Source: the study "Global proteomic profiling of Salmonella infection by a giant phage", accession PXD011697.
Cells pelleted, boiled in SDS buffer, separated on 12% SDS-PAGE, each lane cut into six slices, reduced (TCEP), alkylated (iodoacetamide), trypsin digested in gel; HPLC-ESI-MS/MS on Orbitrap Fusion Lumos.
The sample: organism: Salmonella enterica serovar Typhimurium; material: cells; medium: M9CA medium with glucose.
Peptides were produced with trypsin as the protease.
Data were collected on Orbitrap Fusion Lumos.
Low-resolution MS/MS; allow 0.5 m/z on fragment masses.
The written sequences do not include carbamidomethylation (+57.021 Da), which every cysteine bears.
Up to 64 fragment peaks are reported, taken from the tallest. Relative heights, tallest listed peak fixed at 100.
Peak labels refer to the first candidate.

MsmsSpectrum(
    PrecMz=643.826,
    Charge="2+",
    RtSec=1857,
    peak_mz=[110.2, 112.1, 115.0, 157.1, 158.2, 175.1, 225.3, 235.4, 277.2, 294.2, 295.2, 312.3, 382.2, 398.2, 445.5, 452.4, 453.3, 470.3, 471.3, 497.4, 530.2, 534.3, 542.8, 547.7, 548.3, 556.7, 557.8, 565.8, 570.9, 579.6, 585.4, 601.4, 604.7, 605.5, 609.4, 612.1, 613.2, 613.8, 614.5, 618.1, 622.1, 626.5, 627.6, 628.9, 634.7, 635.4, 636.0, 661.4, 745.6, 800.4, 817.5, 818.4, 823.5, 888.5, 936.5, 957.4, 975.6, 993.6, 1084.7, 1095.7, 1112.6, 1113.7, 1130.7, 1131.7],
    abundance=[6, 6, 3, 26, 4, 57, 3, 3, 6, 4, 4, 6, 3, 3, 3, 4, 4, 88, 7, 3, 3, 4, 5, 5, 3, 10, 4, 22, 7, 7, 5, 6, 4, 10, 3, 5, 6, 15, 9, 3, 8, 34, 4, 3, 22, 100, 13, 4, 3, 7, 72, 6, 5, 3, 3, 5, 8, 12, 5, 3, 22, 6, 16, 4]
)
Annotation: {"175.1": "y1", "312.3": "y2", "470.3": "y4", "585.4": "y5", "823.5": "y7", "936.5": "y8", "993.6": "y9", "497.4": "y9 2+", "1130.7": "y10", "565.8": "y10 2+", "601.4": "b5", "817.5": "b7", "888.5": "b8", "1112.6": "b10", "157.1": "y1-H2O", "382.2": "y3-NH3", "277.2": "b2-NH3", "800.4": "b7-NH3", "1095.7": "b10-NH3", "556.7": "b10 2+ or y10-H2O 2+", "634.7": "parent-H2O 2+", "110.2": "imm. H", "471.3": "y4 isotope", "818.4": "b7 isotope", "1131.7": "y10 isotope"}
Proposed sequence: RHGLHTDASHR
How sure: near certain
Modifications: none | Theoretical neutral mass: 1285.6388 Da | Intensity explained: 56% | Bond coverage: 10 of 10 | Observed mass: 1285.637 Da | Residues whose order the peaks leave open: none